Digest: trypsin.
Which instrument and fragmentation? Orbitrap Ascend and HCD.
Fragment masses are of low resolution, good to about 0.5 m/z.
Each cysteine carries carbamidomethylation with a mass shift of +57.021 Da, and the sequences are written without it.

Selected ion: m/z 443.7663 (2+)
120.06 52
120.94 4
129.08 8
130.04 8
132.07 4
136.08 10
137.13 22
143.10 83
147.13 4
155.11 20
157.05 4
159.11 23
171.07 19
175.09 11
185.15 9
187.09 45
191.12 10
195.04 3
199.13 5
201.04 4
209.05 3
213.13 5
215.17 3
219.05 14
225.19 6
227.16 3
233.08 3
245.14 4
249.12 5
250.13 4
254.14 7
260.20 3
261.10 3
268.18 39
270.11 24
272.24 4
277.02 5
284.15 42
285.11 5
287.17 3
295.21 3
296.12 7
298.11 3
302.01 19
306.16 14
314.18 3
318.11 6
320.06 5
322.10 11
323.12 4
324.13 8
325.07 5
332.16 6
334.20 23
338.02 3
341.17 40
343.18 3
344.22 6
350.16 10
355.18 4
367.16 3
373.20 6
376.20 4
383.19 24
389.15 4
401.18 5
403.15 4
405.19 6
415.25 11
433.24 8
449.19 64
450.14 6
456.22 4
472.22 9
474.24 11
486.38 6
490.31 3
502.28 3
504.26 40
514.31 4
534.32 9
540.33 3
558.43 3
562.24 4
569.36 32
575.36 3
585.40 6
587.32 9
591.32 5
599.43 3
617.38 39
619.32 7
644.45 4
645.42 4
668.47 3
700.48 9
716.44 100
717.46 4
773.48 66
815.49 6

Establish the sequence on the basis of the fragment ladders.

In neutral form, the 2+ precursor at m/z 443.7663 has a mass of 885.518 Da.

y series read C-terminus first; origin at water plus a proton (19.018):
y(n) 155.11: +136.09 = a gap of unknown composition
y(n) 341.17: +186.06 = W
y(n) 504.26: +163.09 = Y
y(n) 617.38: +113.12 = L/I
y(n) 716.44: +99.06 = V
y(n) 773.48: +57.04 = G
The whole peptide (MH+) lies 113.05 above the last y ion, matching L/I

b series (read from the N-terminus; start 1.007, a proton):
b2 171.07: +170.06 = a gap, perhaps A + V, or G + L/I
b3 270.11: +99.04 = V
b4 383.19: +113.08 = L/I
Between the last b ion and the whole peptide (MH+ - H2O): 485.32 = a gap of unknown composition

That gives LGVLYW(136.09 Da); these steps do not settle the rest. Each L may be isoleucine.

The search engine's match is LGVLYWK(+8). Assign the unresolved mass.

136.09 = K(+8) (calculated 136.109)
Whole peptide: calculated 885.520 Da, measured 885.518.

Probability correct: 0.99
Fragment matches: y1 (155.11), y2 (341.17), y3 (504.26), y4 (617.38), y5 (716.44), y6 (773.48), b2 (171.07), b3 (270.11), b4 (383.19), y1-H2O (137.13), y2-NH3 (324.13), a2 (143.10), imm. Y (136.08), imm. W (159.11), y5 M+1 (717.46)